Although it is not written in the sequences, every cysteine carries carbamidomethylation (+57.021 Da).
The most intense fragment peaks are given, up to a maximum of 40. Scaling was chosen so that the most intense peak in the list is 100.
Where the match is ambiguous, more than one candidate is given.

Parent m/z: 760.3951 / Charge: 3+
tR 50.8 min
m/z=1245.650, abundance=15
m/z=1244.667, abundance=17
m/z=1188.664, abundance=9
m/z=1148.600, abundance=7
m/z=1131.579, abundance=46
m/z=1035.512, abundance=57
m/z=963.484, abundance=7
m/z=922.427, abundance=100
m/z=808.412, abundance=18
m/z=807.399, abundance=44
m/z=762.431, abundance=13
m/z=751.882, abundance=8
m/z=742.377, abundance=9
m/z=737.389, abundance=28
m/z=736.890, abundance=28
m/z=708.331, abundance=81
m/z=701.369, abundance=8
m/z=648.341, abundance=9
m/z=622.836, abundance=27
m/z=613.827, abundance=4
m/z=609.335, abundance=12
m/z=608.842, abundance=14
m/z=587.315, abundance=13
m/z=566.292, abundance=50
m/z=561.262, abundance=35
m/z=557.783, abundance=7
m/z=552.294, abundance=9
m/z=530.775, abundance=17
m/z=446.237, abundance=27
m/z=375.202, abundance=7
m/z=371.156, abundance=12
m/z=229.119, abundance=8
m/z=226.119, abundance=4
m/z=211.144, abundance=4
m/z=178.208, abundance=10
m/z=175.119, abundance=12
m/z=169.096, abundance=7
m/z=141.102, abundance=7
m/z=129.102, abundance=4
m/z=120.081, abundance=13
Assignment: APQTIHLPSGEILDVFDAAER
Probability correct: 0.99
Elemental formula: C101H159N27O33 | Explained intensity: 83% | Cleavages seen: 11 of 20 | Measured neutral mass: 2278.163 Da | Cleavage: one end was not made by the enzyme | Order not fixed by the main ion series: A1-P2, Q3-H6, L7-E11, A19-E20
Peak annotations: 120.081: immonium F | 141.102: a2 | 169.096: b2 | 175.119: y1 | 211.144: internal LP | 226.119: internal PQ | 229.119: internal LD | 371.156: internal PSGE | 375.202: y3 | 446.237: y4 | 557.783: b11-17(2+) | 561.262: y5 | 566.292: b11(2+) | 613.827: b12-18(2+) | 622.836: b12(2+) | 648.341: b6 | 708.331: y6 | 736.890: b14(2+) | 737.389: b14(2+) iso1 | 807.399: y7 | 808.412: y7 iso1 | 922.427: y8 | 1035.512: y9 | 1131.579: b11 | 1148.600: y10 | 1244.667: b12 | 1245.650: b12 iso1

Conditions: The sample: run type: standard; material: synthetic tryptic peptide pool. Fragmentation was carried out by HCD, with Orbitrap Fusion ETD as the instrument. Origin: chemical peptide synthesis.